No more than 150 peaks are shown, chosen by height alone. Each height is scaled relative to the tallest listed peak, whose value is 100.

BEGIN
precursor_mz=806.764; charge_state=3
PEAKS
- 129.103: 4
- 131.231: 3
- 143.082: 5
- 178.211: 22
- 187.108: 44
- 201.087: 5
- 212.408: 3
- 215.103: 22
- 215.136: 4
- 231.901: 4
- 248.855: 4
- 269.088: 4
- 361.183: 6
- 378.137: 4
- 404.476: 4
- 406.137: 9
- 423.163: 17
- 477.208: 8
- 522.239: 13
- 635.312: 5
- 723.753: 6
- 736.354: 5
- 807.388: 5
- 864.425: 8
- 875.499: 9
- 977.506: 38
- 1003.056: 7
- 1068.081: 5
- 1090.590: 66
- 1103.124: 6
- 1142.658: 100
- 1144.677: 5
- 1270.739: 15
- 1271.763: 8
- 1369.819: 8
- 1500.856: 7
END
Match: DVAEGADFLMVKPGLPYLDIVR (strong)
Calculated monoisotopic mass: 2417.2665 Da | Intensity explained: 40% | Backbone bonds with an ion: 5 of 21 | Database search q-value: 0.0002 | Precursor neutral mass: 2417.270 Da | Stretches of unproven order: D1-V2, A3-L9, V11-K12, P13-L15, P16-R22
Annotated peaks: 1142.658 y10 | 187.108 a2 | 215.103 b2 | 875.499 y7 | 1369.819 y12 | 1500.856 y13 | 201.087 internal-AE

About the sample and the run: Organisms in this study: Spodoptera frugiperda and Trichoplusia ni. Proteolysis: trypsin. Fragment m/z values are singly charged equivalents where a charge could be assigned, and as recorded otherwise.